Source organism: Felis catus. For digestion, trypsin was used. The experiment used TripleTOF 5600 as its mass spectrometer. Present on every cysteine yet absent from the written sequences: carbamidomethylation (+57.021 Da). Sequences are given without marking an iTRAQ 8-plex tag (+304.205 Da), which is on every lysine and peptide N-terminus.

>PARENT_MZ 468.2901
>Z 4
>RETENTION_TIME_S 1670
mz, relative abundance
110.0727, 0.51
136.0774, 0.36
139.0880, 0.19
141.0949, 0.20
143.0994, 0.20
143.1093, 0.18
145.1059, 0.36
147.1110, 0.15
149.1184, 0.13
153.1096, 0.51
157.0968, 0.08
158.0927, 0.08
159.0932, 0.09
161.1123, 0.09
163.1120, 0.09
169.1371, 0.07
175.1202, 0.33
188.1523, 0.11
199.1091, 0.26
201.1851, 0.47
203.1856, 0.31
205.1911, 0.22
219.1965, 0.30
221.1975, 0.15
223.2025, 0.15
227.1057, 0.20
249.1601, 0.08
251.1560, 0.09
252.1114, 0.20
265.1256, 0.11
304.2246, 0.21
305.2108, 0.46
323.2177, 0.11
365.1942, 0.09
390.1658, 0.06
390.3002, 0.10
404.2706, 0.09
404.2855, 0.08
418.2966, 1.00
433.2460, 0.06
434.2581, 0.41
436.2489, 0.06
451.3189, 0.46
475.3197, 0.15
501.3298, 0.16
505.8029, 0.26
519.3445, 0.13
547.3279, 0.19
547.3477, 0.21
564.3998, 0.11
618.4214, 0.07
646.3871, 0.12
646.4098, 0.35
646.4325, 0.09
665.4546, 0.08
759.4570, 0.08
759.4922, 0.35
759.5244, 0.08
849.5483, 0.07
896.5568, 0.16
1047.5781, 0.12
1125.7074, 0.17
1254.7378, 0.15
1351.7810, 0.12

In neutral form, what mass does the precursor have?
Taking the proton mass 1.00728 off the m/z and then multiplying by 4 gives 1869.131 Da.

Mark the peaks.
136.0774 is immonium Y; 158.0927 is y1-NH3; 175.1202 is y1; 305.2108 is tag ion; 390.1658 is internal-PEY; 390.3002 is a1; 418.2966 is b1; 501.3298 is b2-H2O; 519.3445 is b2; 849.5483 is y4; 1125.7074 is y6; 1254.7378 is y7; 1351.7810 is y8

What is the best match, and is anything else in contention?
LTPEYLELKR
ID confidence: 0.90

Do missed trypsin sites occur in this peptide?
1 altogether: after K9.

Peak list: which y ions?
y1, y4, y6, y7 and y8.